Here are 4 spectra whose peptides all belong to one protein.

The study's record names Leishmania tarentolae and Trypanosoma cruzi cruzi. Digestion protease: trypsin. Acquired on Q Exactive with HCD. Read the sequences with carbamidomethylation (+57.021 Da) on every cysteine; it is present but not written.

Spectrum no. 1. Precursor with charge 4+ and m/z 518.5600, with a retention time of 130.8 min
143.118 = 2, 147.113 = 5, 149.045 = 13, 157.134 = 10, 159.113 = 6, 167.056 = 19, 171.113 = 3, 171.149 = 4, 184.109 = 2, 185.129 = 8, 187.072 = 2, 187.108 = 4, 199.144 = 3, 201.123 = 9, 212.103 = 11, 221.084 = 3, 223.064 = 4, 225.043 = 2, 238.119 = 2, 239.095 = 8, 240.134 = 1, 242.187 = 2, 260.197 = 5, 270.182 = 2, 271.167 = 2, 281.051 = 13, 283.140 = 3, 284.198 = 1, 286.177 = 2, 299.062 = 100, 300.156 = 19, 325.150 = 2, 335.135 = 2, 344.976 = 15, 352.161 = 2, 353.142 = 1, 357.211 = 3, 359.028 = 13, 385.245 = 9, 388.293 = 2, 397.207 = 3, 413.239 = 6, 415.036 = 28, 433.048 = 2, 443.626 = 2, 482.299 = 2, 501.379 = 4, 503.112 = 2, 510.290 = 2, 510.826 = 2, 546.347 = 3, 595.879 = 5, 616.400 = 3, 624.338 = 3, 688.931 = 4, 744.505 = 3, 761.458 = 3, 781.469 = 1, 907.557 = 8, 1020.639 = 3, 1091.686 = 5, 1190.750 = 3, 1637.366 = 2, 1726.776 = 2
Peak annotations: {"147.11": "y_1", "157.13": "a_2", "185.13": "b_2", "242.19": "y_2-18", "260.20": "y_2", "270.18": "internal-VVA", "283.14": "internal-PNA", "284.20": "internal-VAL", "286.18": "internal-SVV", "300.16": "b_3", "357.21": "internal-KDL", "385.25": "a_4", "388.29": "y_3", "397.21": "internal-ADIP", "413.24": "b_4", "482.30": "a_5", "501.38": "y_4", "510.29": "b_5", "510.83": "y_8(2+)", "546.35": "y_9(2+)", "595.88": "y_10(2+)", "616.40": "y_5", "624.34": "b_6", "688.93": "y_12(2+)", "744.51": "y_6", "781.47": "y_14(2+)", "907.56": "y_7", "1020.64": "y_8", "1091.69": "y_9", "1190.75": "y_10"}
Shortlist:
1. LADIPNASVVALYKDLKLK, 0.99

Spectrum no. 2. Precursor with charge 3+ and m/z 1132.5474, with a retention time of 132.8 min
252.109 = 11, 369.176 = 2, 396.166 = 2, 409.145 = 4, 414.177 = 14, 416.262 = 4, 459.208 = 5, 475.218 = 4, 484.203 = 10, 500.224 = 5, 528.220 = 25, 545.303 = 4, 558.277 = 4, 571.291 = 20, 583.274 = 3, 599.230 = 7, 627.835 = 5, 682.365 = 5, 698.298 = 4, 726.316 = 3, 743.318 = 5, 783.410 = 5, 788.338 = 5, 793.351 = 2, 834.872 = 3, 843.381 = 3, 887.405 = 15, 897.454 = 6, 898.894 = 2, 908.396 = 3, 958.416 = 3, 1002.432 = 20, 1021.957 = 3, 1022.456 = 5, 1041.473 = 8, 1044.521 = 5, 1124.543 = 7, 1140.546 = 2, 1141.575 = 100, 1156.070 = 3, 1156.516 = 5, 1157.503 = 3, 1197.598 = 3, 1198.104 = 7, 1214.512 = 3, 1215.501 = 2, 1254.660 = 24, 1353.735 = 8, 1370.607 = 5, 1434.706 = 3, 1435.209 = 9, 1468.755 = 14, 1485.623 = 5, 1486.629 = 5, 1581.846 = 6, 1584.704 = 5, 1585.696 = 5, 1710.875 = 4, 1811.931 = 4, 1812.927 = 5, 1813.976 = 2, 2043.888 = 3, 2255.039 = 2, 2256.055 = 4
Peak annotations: {"252.11": "internal-HN", "369.18": "internal-PDGV", "396.17": "b_3-18", "414.18": "b_3", "416.26": "y_3", "459.21": "internal-TELD", "475.22": "internal-PYVD", "484.20": "internal-PDGVD", "500.22": "a_4", "528.22": "b_4", "545.30": "y_4", "571.29": "y_9(2+)", "583.27": "internal-PDGVDV", "627.84": "y_10(2+)", "682.37": "y_5", "726.32": "internal-PFNTHE", "743.32": "b_13(2+)", "783.41": "y_6", "788.34": "b_6", "843.38": "b_15(2+)", "887.41": "b_7", "897.45": "y_7", "898.89": "b_16-18(2+)", "1002.43": "b_8", "1021.96": "b_18(2+)", "1022.46": "b_18(2+) M+1", "1044.52": "y_8", "1124.54": "y_9-17", "1141.58": "y_9", "1197.60": "y_21(2+)", "1198.10": "y_21(2+) M+1", "1214.51": "b_10", "1254.66": "y_10", "1353.74": "y_11", "1370.61": "b_12", "1434.71": "y_25(2+)", "1435.21": "y_25(2+) M+1", "1468.76": "y_12", "1485.62": "b_13", "1486.63": "b_13 M+1", "1581.85": "y_13", "1584.70": "b_14", "1585.70": "b_14 M+1", "1710.88": "y_14", "1811.93": "y_15", "1812.93": "y_15 M+1", "2255.04": "b_20", "2256.06": "b_20 M+1"}
Shortlist:
1. FEHNPYVDPDGVDVTELDVLPFNTHEQIR, 0.99

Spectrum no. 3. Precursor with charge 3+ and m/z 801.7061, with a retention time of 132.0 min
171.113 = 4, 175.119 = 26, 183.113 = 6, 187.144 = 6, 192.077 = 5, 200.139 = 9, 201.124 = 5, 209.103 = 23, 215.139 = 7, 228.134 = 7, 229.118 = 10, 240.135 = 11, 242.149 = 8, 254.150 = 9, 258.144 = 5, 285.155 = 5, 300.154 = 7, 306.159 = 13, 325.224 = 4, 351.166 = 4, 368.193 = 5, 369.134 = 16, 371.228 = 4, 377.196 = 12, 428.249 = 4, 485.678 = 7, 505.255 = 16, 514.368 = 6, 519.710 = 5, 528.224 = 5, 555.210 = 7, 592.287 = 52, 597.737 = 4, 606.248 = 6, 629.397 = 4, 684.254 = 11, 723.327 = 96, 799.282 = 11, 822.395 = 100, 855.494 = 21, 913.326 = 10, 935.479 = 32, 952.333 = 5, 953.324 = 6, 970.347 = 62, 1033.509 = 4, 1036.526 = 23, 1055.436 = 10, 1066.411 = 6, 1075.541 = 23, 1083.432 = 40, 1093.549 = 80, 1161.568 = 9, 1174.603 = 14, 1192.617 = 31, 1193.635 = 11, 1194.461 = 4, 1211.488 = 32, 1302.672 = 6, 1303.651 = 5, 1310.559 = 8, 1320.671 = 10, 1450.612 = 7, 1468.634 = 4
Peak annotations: {"171.11": "internal-GL", "175.12": "y_1", "187.14": "internal-TL-28", "200.14": "internal-QV-28", "209.10": "b_2", "215.14": "internal-TL", "228.13": "internal-QV", "240.14": "internal-VGT-18", "242.15": "internal-LQ", "258.14": "internal-VGT", "285.16": "internal-NGL", "306.16": "y_2", "369.13": "b_3", "371.23": "internal-VGTL", "377.20": "y_3", "485.68": "b_8(2+)", "505.26": "y_4", "555.21": "b_4", "592.29": "y_5", "597.74": "b_10-17(2+)", "606.25": "b_10(2+)", "684.25": "b_5", "723.33": "y_6", "799.28": "b_6", "822.40": "y_7", "913.33": "b_7", "935.48": "y_8", "952.33": "b_8-18", "953.32": "b_8-17", "970.35": "b_8", "1036.53": "y_9", "1055.44": "a_9", "1066.41": "b_9-17", "1075.54": "y_10-18", "1083.43": "b_9", "1093.55": "y_10", "1174.60": "y_11-18", "1192.62": "y_11", "1194.46": "b_10-17", "1211.49": "b_10", "1302.67": "y_12-18", "1303.65": "y_12-17", "1310.56": "b_11", "1320.67": "y_12", "1450.61": "b_13-18", "1468.63": "b_13"}
Shortlist:
1. AHCWEDNGLQVGTLVMSQAMR, 0.99

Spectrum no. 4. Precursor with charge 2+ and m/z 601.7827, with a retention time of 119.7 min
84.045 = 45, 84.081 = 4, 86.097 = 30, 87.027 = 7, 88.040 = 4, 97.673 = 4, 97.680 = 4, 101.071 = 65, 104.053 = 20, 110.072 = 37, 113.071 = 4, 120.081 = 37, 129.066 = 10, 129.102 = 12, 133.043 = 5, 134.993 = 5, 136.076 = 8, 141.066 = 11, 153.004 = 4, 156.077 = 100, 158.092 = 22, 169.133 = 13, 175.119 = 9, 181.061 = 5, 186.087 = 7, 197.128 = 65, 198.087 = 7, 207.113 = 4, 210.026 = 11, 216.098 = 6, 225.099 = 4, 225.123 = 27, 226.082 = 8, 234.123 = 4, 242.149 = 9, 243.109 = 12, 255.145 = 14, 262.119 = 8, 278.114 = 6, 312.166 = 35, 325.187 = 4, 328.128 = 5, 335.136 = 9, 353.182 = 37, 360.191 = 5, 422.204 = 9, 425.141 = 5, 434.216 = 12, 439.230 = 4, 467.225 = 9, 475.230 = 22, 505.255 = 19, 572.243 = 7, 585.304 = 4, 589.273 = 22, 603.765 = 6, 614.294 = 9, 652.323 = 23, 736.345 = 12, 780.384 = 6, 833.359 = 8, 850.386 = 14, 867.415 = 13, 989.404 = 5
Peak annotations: {"84.05": "a_1", "86.10": "imm L/I", "101.07": "imm Q", "110.07": "imm H", "120.08": "imm F", "136.08": "imm Y", "156.08": "y_1", "197.13": "a_2", "207.11": "b_2-18", "225.12": "b_2", "234.12": "internal-NF-28", "242.15": "internal-LQ", "243.11": "internal-QN", "255.15": "y_2", "262.12": "internal-NF", "278.11": "internal-NY", "312.17": "y_3", "325.19": "a_3", "335.14": "internal-NYG", "353.18": "b_3", "439.23": "a_4", "467.23": "b_4", "475.23": "y_4", "572.24": "y_5-17", "589.27": "y_5", "614.29": "b_5", "736.35": "y_6", "833.36": "y_7-17", "850.39": "y_7"}
Shortlist:
1. (pyro)-QLQNFNYGVH, 0.99

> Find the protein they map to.
Uncharacterized protein (LtaPh_2117000, A0A640KFB9, Leishmania tarentolae).

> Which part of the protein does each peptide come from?
AHCWEDNGLQVGTLVMSQAMR (156-176), FEHNPYVDPDGVDVTELDVLPFNTHEQIR (219-247), LADIPNASVVALYKDLKLK (276-294), QLQNFNYGVH (535-544).

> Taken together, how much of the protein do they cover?
Sequence coverage: 79/544 residues, 15%.